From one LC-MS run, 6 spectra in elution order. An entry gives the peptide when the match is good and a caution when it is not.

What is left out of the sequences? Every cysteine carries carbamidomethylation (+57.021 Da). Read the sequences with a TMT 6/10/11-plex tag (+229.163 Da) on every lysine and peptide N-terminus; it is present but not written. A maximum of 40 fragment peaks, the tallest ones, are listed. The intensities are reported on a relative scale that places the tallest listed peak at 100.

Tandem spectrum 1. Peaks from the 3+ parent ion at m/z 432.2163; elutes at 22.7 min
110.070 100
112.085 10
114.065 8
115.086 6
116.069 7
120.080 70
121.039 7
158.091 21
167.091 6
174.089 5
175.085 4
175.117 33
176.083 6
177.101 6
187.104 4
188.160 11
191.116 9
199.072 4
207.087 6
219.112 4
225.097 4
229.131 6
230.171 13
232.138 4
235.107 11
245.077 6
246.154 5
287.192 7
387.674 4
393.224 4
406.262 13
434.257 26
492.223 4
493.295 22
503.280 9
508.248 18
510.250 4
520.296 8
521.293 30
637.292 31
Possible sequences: {"GFSHEDFAR": "99%"}
Elemental formula: C55[13C]4H84N15[15N]O17 | Intensity explained: 83% | Bonds covered: 8 of 8 | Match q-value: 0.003 | Order taken from the database: none
Annotated peaks: 110.070 imm(H), 120.080 imm(F), 175.117 y1, 637.292 y5, 521.293 b3, 434.257 b2, 493.295 a3, 158.091 y1-NH3, 508.248 y4, 230.171 tag ion, 406.262 a2, 235.107 internal-FS, 112.085 imm(R-NH3), 503.280 b3-H2O, 191.116 internal-FA-CO, 287.192 b1, 207.087 internal-SH-H2O, 229.131 y2-NH3, 245.077 internal-ED, 246.154 y2, 393.224 y3, 225.097 internal-SH, 387.674 y6^2, 219.112 internal-FA

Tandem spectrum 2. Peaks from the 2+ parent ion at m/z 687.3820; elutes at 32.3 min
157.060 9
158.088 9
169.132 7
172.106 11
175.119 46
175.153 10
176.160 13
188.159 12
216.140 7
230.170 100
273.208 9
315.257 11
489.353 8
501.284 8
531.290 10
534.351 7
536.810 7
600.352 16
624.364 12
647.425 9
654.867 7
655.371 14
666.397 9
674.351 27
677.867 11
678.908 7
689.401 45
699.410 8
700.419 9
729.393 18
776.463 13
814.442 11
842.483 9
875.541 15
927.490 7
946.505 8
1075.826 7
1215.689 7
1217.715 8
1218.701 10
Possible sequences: {"TLDDASLPVGR picked at isotope +1": "55%", "EAVAEVRASGR": "10%", "something unlisted": "35%"}
Annotated peaks, taking the likeliest candidate: 230.170 tag ion, 175.119 y1, 674.351 b4, 677.867 prec-H2O^2, 814.442 y8, 700.419 y7 13C, 699.410 y7, 927.490 b7-H2O

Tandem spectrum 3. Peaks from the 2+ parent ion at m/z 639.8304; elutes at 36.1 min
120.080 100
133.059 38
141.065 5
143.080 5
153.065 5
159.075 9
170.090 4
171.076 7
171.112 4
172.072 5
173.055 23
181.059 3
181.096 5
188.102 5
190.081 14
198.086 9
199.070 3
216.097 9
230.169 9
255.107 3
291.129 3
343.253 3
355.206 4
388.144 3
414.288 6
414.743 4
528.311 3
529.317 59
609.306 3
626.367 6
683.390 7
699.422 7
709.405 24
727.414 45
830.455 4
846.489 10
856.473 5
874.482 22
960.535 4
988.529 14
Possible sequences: {"LADPTFNTGN": "99%"}
Elemental formula: C53[13C]4H88N13[15N]O19 | Intensity explained: 87% | Bonds covered: 9 of 9 | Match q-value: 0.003 | Order taken from the database: none
Annotated peaks: 120.080 imm(F), 529.317 b3, 727.414 b5, 133.059 y1, 709.405 b5-H2O, 173.055 y2-NH3, 874.482 b6, 988.529 b7, 190.081 y2, 846.489 a6, 198.086 internal-NT-H2O, 216.097 internal-NT, 159.075 internal-TG, 230.169 tag ion, 699.422 a5, 626.367 b4, 414.288 b2, 188.102 internal-NT-CO, 141.065 internal-TG-H2O, 172.072 y2-H2O, 856.473 b6-H2O, 960.535 a7, 291.129 y3, 343.253 b1, 388.144 y4-NH3

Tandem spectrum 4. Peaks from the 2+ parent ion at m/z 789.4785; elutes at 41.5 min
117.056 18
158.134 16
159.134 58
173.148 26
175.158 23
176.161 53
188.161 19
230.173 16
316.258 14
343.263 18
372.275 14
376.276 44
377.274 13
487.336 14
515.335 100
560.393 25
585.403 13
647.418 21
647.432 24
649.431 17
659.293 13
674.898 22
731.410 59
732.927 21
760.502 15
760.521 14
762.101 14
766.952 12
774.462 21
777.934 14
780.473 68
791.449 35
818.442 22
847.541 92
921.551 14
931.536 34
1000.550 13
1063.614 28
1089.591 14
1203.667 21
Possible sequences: {"SVVTDSLSAIK": "99%"}
Elemental formula: C64[13C]8H126N14[15N]2O22 | Intensity explained: 50% | Bonds covered: 7 of 10 | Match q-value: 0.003 | Order taken from the database: S1-V3, T4-D5
Annotated peaks: 515.335 b3, 847.541 y6, 780.473 prec-H2O^2, 731.410 b5, 376.276 y1, 931.536 b7, 1063.614 y8, 560.393 y3, 647.432 y4, 818.442 b6, 487.336 a3, 760.521 y5, 1089.591 b9, 1000.550 b8-H2O

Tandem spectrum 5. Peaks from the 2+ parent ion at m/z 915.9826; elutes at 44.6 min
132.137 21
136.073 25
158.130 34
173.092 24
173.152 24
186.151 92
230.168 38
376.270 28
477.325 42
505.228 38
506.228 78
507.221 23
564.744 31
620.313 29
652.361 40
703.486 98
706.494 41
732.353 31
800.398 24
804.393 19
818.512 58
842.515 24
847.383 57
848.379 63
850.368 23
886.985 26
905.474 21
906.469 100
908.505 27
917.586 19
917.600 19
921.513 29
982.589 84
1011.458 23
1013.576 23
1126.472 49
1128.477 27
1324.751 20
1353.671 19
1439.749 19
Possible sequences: {"CDLNDYDLLTK picked at isotope +3": "99%"}
Elemental formula: C74[13C]8H132N16[15N]2O26S | Intensity explained: 38% | Bonds covered: 7 of 10 | Order taken from the database: C1-D2, L3-N4
Annotated peaks: 703.486 y4, 506.228 b2 13C, 848.379 b5 13C, 818.512 y5, 847.383 b5, 477.325 y2, 230.168 tag ion, 505.228 b2, 732.353 b4, 376.270 y1, 136.073 imm(Y), 905.474 prec-H2O^2

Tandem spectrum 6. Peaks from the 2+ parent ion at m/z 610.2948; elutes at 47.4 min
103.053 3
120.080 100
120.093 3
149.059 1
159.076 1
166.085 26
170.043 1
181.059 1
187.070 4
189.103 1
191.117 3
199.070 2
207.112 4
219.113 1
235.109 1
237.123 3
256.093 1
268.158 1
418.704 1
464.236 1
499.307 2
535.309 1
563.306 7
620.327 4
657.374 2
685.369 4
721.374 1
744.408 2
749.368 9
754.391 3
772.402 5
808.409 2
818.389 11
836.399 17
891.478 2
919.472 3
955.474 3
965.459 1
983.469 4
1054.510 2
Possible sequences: {"M(+15.99)SVGESFAF": "99%"}
Elemental formula: C52[13C]4H83N10[15N]O17S | Intensity explained: 88% | Bonds covered: 7 of 8 | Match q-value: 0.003 | Order taken from the database: M1-S2
Annotated peaks: 120.080 imm(F), 166.085 y1, 836.399 b6, 818.389 b6-H2O, 749.368 b5, 563.306 b3, 772.402 b6-CH4SO, 620.327 b4, 983.469 b7, 207.112 internal-SF-CO, 685.369 b5-CH4SO, 187.070 internal-GE, 919.472 b7-CH4SO, 955.474 a7, 237.123 y2, 808.409 a6, 1054.510 b8, 499.307 b3-CH4SO, 464.236 b2, 535.309 a3, 159.076 internal-GE-CO, 721.374 a5, 219.113 y2-H2O, 965.459 b7-H2O, 235.109 internal-SF

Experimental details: The study profiles the proteins of extracellular vesicles isolated from the culture medium of the microalga Haematococcus pluvialis at three growth stages (green vegetative motile, green nonmotile, red nonmotile cyst), grown under high light and sodium acetate stress. Two biological replicates per stage were TMT-labelled, pooled, and fractionated by HPLC before LC-MS/MS. Recorded for this sample: organism: Haematococcus pluvialis; material: extracellular vesicles from culture medium; treatment: high light (350 µmol/m2/s) and sodium acetate (45 mM) stress; extract: exosome protein extraction kit, tryptic peptides; method: TMT labelling, HPLC fractionation, LC-MS/MS. Protease for the digest: trypsin.